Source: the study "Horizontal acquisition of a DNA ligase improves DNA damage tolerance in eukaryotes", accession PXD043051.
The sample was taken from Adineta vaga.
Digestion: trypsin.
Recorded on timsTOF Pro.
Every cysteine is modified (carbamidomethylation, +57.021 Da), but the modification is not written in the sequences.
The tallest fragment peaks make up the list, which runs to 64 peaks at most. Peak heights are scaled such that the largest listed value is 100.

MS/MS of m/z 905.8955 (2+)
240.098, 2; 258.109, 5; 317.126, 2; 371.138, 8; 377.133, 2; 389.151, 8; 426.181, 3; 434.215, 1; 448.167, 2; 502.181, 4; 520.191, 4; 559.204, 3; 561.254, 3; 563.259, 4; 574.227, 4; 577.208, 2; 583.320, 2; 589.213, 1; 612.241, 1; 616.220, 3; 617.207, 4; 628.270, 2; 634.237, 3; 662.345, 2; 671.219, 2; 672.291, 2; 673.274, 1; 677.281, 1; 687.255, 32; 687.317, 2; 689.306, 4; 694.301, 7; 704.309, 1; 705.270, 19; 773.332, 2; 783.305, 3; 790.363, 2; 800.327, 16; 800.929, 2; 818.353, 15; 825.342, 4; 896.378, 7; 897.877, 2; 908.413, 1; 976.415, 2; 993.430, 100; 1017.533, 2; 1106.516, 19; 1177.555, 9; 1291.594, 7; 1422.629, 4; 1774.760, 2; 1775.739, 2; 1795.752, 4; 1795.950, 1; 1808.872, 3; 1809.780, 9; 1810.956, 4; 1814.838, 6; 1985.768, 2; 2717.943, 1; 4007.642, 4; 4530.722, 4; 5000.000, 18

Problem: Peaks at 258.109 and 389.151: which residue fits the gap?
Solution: The residue matching the gap of 131.042 is methionine (M), residue mass 131.040.

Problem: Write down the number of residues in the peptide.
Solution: It has 15 residues.

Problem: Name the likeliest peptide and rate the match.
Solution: EQMMNALPAMMEQMR 99%

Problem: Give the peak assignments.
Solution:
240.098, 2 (b(2)-H2O); 258.109, 5 (b(2)); 317.126, 2 (MNA internal); 371.138, 8 (b(3)-H2O); 377.133, 2 (MMN internal); 389.151, 8 (b(3)); 426.181, 3 (none); 434.215, 1 (y(3)); 448.167, 2 (MMNA internal); 502.181, 4 (b(4)-H2O); 520.191, 4 (b(4)); 559.204, 3 (none); 561.254, 3 (none); 563.259, 4 (y(4)); 574.227, 4 (none); 577.208, 2 (none); 583.320, 2 (none); 589.213, 1 (none); 612.241, 1 (none); 616.220, 3 (b(5)-H2O); 617.207, 4 (b(5)-NH3); 628.270, 2 (none); 634.237, 3 (b(5)); 662.345, 2 (none); 671.219, 2 (none); 672.291, 2 (none); 673.274, 1 (none); 677.281, 1 (y(5)-NH3); 687.255, 32 (b(6)-H2O); 687.317, 2 (none); 689.306, 4 (none); 694.301, 7 (y(5)); 704.309, 1 (none); 705.270, 19 (b(6)); 773.332, 2 (none); 783.305, 3 (none); 790.363, 2 (a(7)); 800.327, 16 (none); 800.929, 2 (none); 818.353, 15 (b(7)); 825.342, 4 (y(6)); 896.378, 7 (y(7)); 897.877, 2 (none); 908.413, 1 (none); 976.415, 2 (none); 993.430, 100 (y(8)); 1017.533, 2 (none); 1106.516, 19 (y(9)); 1177.555, 9 (y(10)); 1291.594, 7 (y(11)); 1422.629, 4 (y(12)); 1774.760, 2 (none); 1775.739, 2 (none); 1795.752, 4 (none); 1795.950, 1 (none); 1808.872, 3 (none); 1809.780, 9 (none); 1810.956, 4 (none); 1814.838, 6 (none); 1985.768, 2 (none); 2717.943, 1 (none); 4007.642, 4 (none); 4530.722, 4 (none); 5000.000, 18 (none)

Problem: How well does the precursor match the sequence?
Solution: The theoretical m/z is 905.8925, which gives an error of +3.3 ppm.

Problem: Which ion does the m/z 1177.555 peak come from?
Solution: Assignment for m/z 1177.555: y(10), i.e. the last 10 residues (ALPAMMEQMR), charge 1+.